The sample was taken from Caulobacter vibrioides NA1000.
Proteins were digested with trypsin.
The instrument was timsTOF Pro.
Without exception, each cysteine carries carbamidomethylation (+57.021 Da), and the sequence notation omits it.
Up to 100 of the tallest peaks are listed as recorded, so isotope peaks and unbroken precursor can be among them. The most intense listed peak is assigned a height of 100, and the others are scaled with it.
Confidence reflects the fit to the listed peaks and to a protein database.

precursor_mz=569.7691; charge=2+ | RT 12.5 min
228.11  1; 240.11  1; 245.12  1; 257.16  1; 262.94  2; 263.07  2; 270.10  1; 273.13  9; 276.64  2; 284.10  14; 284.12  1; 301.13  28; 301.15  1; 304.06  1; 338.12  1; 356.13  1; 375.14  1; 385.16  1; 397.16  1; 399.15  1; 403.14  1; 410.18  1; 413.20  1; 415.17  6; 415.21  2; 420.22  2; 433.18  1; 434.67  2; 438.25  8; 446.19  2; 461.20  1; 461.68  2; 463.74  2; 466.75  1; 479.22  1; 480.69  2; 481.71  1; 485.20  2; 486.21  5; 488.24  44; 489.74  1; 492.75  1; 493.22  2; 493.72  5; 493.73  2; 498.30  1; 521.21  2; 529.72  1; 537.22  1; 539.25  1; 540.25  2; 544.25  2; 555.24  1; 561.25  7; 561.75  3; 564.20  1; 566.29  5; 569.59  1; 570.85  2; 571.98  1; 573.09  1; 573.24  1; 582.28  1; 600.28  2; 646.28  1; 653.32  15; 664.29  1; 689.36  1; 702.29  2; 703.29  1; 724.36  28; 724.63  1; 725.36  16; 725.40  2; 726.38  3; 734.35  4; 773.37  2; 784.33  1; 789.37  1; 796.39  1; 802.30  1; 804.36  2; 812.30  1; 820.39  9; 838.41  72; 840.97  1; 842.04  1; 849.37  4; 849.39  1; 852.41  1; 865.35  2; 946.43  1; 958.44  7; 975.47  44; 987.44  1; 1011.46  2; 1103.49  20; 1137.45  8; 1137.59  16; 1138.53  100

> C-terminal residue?
Arginine [R].

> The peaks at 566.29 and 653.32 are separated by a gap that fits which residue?
Peak-to-peak difference 87.03; matches serine (S), residue mass 87.03.

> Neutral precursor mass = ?
That works out to 1137.524 Da: (m/z − 1.00728) × 2.

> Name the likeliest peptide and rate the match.
- YHNASEYVR: 99%

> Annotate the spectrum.
- y4, 566.29
- y5 +S, 653.32
- y6 +A, 724.36
- y7 +N, 838.41
- y8 +H, 975.47
- y8^2+, 488.24
- b2 +YH, 301.13
- b3 +N, 415.17
- b4 +A, 486.21
- b5 +S, 573.24
- b6 +E, 702.29
- b7 +Y, 865.35
- b7^2+, 433.18
- y2-17, 257.16
- y3-17, 420.22
- y7-18, 820.39
- y8-17, 958.44
- b3-18, 397.16
- b5-18, 555.24
- a2, 273.13
- prec-17^2+, 561.25
- prec, 1138.53
- int. HNAS, 410.18
- prec-17^2+ isotope, 561.75
- b6 isotope, 703.29
- y6 isotope, 725.36

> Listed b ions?
b2, b3, b4, b5, b6 and b7.